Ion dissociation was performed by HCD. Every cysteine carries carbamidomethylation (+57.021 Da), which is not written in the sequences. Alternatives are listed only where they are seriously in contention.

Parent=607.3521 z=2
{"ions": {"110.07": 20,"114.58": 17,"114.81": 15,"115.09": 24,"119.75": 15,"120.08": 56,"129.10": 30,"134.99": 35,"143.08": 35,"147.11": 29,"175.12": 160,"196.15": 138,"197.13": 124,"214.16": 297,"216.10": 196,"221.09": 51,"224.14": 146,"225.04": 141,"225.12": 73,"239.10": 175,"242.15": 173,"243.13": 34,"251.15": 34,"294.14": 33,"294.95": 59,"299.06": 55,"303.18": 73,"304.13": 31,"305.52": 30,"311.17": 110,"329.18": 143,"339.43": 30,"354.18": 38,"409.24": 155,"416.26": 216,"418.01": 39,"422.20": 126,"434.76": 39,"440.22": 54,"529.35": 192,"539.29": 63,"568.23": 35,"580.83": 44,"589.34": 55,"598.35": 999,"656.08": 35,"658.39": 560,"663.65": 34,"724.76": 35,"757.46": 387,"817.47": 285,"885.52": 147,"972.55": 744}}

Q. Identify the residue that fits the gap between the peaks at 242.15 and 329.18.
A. The observed gap, 87.03, agrees with the residue mass of serine (S), 87.03.

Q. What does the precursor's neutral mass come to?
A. That works out to 1212.690 Da: (m/z − 1.00728) × 2.

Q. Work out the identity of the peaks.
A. y1 = 175.12, a2 = 214.16, int(SQ) = 216.10, b2-H2O = 224.14, b2-NH3 = 225.12, b2 = 242.15, int(EI) = 243.13, y2 = 303.18, b3-H2O = 311.17, b3 = 329.18, y3 = 416.26, b4-NH3 = 440.22, y4 = 529.35, b5-NH3 = 539.29, precursor-H2O++ = 598.35, y5 = 658.39, y6 = 757.46, y7 = 885.52, y8 = 972.55

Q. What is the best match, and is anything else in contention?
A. QLSQVEILQR
Match confidence: secure

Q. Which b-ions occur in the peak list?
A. b2 and b3.